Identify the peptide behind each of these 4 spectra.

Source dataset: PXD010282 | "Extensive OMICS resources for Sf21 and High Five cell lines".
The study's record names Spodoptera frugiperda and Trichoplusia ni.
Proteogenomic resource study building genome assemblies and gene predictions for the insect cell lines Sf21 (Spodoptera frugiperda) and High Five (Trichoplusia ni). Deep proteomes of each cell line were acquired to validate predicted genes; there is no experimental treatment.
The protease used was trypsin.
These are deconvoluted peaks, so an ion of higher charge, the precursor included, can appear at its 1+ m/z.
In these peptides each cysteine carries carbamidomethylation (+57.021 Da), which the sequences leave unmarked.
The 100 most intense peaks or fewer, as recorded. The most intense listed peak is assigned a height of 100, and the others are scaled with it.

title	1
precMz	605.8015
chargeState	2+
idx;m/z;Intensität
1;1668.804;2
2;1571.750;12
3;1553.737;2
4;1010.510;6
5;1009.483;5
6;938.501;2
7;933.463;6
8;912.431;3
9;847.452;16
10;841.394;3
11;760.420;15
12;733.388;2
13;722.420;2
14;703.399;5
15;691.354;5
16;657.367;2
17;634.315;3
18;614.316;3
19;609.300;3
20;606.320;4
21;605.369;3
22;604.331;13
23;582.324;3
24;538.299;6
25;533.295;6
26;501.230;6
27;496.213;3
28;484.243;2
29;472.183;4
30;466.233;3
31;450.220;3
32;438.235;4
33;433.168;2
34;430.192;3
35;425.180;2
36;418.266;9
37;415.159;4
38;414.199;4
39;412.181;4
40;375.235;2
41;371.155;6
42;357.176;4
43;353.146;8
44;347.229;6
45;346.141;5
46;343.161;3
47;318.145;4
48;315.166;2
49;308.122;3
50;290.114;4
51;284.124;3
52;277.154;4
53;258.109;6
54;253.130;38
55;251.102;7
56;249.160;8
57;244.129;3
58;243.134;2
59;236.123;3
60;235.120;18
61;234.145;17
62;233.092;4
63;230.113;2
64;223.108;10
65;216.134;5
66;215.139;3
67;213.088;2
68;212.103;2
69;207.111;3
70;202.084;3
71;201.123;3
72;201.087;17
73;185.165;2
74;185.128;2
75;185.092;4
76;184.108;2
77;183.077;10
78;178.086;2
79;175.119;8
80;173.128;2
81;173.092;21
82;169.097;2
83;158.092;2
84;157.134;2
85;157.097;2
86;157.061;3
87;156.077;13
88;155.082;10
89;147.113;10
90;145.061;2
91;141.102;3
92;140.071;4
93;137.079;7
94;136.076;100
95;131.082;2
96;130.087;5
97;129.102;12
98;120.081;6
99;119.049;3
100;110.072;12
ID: EAYSGVADAISK [confident, 99%]
Molecular formula: C52H83N13O20 | Monoisotopic mass: 1209.5877 Da
Ions assigned: y1-H2O 129.102, y1-NH3 130.087, imm Y 136.076, imm Y iso1 137.079, int(SG) 145.061, y1 147.113, int(GV) 157.097, int(AI-CO) 157.134, a2 173.092, int(IS-CO) 173.128, b2-H2O 183.077, int(AI) 185.128, b2 201.087, int(IS) 201.123, y2-H2O 216.134, int(YS-CO) 223.108, int(YS-H2O) 233.092, y2 234.145, int(SGV) 244.129, int(YS) 251.102, int(ADA) 258.109, int(YSG-H2O) 290.114, int(YSG) 308.122, int(SGVA) 315.166, int(GVAD) 343.161, b3-H2O 346.141, y3 347.229, int(VADA) 357.176, y4 418.266, b4-H2O 433.168, y5 533.295, y7 703.399, y8 760.420, y9 847.452, y10 1010.510

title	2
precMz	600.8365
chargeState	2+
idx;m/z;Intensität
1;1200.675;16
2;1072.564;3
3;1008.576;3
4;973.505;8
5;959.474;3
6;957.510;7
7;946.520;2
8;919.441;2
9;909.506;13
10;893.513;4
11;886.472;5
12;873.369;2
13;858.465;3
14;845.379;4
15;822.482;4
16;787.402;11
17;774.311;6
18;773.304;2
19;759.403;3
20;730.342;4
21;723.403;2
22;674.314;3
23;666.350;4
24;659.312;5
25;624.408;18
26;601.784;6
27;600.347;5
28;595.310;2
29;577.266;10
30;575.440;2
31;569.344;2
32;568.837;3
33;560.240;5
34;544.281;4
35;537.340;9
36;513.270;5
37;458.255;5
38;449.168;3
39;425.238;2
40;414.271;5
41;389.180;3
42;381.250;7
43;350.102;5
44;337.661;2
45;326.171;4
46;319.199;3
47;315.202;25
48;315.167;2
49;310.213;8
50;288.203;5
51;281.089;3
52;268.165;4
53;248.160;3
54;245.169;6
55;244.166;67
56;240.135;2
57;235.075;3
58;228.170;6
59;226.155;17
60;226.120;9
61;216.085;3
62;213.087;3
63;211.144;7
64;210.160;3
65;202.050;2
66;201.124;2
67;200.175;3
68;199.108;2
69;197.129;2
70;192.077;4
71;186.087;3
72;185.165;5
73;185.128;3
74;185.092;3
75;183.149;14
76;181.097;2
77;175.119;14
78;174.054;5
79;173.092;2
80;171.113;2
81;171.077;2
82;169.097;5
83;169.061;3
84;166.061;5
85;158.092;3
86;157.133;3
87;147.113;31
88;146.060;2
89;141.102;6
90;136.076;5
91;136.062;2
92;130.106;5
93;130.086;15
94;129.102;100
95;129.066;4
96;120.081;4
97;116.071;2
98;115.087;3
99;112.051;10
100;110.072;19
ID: KVSM[+15.9949]DPIVAPK [confident, 99%]
Molecular formula: C53H93N13O16S | Monoisotopic mass: 1199.6584 Da | Protein: Activator of 90 kDa heat shock protein ATPase homolog 1 (LOC118276243, A0A2H1WIS9) | Species: Spodoptera frugiperda
Ions assigned: y1-H2O 129.102, y1-NH3 130.086, y1-H2O iso1 130.106, y1 147.113, a2 200.175, b2-H2O 210.160, b2-NH3 211.144, y2-H2O 226.155, b2 228.170, y2 244.166, y2 iso1 245.169, int(VAP) 268.165, int(PIV) 310.213, b3 315.202, int(DPI) 326.171, b6^2+ 337.661, int(SM[+15.9949]D) 350.102, int(PIVA) 381.250, y4 414.271, int(DPIV) 425.238, int(VSM[+15.9949]D) 449.168, b5-CH4SO 513.270, b5-NH3 560.240, p-CH4SO^2+ 568.837, p-CH4SO^2+ iso1 569.344, b5 577.266, y6 624.408, b6 674.314, b7-CH4SO 723.403, a7 759.403, b7 787.402, b8 886.472, b9-CH4SO 893.513, y9-CH4SO 909.506, b9 957.510, y9 973.505, y10-CH4SO 1008.576, y10 1072.564

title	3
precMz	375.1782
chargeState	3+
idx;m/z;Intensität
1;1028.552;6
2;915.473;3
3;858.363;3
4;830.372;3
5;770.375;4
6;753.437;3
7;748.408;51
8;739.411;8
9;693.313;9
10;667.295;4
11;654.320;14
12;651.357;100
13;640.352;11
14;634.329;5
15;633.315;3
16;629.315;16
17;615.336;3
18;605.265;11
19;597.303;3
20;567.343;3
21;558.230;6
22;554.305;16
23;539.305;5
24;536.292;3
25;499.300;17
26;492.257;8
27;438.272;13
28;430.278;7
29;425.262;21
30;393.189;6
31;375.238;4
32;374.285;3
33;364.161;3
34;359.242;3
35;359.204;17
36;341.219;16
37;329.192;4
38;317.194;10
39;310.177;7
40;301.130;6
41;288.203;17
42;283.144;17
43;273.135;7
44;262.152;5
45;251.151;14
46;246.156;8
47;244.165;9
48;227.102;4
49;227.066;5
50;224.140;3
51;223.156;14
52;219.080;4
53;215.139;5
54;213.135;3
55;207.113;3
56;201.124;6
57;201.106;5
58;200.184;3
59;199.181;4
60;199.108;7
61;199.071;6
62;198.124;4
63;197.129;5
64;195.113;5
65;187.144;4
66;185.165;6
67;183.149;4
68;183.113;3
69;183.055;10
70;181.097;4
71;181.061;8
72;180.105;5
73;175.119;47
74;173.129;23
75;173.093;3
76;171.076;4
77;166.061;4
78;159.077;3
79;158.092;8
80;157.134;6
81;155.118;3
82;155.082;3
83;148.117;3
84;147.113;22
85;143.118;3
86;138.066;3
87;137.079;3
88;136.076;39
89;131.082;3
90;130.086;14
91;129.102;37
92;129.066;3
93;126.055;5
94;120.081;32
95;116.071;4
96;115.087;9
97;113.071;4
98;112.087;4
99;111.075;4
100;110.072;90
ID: EDMPPEHIR [confident, 99%]
Molecular formula: C47H74N14O16S | Monoisotopic mass: 1122.5128 Da
Ions assigned: imm H 110.072, imm H iso1 111.075, imm R-NH3 112.087, y1-NH3 158.092, y1 175.119, y3^2+ 213.135, b2-H2O 227.066, y2 288.203, int(PEH) 364.161, y3 425.262, y4-H2O 536.292, y4 554.305, y5-NH3 634.329, y5 651.357, y6 748.408

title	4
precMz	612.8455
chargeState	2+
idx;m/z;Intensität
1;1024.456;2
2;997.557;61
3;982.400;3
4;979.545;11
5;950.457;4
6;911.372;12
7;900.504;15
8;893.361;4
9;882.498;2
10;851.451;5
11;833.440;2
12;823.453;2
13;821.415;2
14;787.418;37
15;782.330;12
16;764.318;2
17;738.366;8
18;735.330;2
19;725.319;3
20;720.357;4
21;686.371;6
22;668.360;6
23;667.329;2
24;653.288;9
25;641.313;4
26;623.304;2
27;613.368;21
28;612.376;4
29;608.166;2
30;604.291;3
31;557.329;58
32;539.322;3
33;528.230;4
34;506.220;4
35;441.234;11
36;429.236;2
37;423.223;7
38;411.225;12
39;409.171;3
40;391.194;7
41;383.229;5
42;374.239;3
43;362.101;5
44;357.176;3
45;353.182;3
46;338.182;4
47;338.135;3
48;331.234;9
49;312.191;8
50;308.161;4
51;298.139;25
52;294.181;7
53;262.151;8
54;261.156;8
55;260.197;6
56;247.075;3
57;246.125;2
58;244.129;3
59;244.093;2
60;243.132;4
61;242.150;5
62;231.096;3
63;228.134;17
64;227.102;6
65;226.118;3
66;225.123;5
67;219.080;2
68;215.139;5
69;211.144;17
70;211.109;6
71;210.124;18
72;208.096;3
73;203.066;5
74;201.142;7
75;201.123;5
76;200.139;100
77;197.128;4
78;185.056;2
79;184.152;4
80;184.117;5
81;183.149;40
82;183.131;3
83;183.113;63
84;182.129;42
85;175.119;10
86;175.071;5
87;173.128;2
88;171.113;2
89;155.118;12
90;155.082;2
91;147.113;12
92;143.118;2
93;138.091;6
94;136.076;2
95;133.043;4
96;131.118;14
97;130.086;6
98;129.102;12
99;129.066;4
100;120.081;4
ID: QVPLTEPEALK [confident, 99%]
Molecular formula: C55H93N13O18 | Monoisotopic mass: 1223.6762 Da | Protein: Muscle-specific protein 300 kDa isoform X1 (LOC118265080, A0A9R0F4L3) | Species: Spodoptera frugiperda
Ions assigned: y1-H2O 129.102, y1-NH3 130.086, y1 147.113, int(PL-CO) 183.149, int(PL-CO) iso1 184.152, int(VP) 197.128, a2 200.139, a2 iso1 201.142, b2-H2O 210.124, b2-NH3 211.109, int(PL) 211.144, int(LT) 215.139, int(EP) 227.102, b2 228.134, int(TE) 231.096, y2 260.197, int(PLT-H2O) 294.181, int(PEA) 298.139, b3-NH3 308.161, int(PLT) 312.191, y3 331.234, int(PEAL) 411.225, int(PLTE) 441.234, b5 539.322, y5 557.329, int(PLTEPE) 667.329, b6 668.360, y6 686.371, y7 787.418, y8-H2O 882.498, y8 900.504, y9-H2O 979.545, y9 997.557